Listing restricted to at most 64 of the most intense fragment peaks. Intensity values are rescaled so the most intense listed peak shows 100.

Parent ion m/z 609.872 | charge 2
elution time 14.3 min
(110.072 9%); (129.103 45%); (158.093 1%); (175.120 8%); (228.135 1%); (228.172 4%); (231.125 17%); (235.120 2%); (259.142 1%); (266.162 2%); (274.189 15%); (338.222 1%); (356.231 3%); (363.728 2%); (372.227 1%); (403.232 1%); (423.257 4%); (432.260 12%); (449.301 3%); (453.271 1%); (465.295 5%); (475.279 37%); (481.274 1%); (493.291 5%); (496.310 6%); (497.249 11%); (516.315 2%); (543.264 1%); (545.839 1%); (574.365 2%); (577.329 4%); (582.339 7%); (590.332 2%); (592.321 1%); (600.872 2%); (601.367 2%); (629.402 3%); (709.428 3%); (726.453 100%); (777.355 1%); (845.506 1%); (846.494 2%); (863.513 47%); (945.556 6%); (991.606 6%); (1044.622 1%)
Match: AGVKHPLLEVR (99%)
Formula: C55H95N17O14; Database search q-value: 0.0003; Observed mass: 1217.729 Da; Specificity: one end was not made by the enzyme
Interpreted peaks: 726.453 = y(6), 863.513 = y(7), 475.279 = b(5)-H2O, 274.189 = y(2), 432.260 = y(7)++, 110.072 = Imm-H, 175.120 = y(1), 496.310 = y(8)++, 991.606 = y(8), 945.556 = b(9), 493.291 = b(5), 465.295 = a(5), 228.172 = VK internal, 423.257 = y(7)-H2O++, 629.402 = y(5), 356.231 = b(4), 709.428 = y(6)-NH3, 600.872 = precursor-H2O++, 516.315 = y(4), 363.728 = y(6)++, 266.162 = KH internal, 846.494 = y(7)-NH3, 235.120 = HP internal, 228.135 = b(3), 403.232 = y(3), 845.506 = y(7)-H2O, 545.839 = y(9)++, 453.271 = PLLE internal, 158.093 = y(1)-NH3, 1044.622 = b(10), 338.222 = b(4)-H2O

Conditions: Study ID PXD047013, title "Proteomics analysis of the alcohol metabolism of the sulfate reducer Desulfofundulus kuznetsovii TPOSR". Species of origin: Desulfofundulus sp. TPOSR. The sample: strain: TPOSR (DSM 110707); genome: GCF_011393055.1; material: cells; treatment: lactate (20 mM) as electron donor; time: mid-exponential phase. The proteins were cleaved with trypsin. Fragment spectra were generated by HCD and measured on Orbitrap Exploris 480.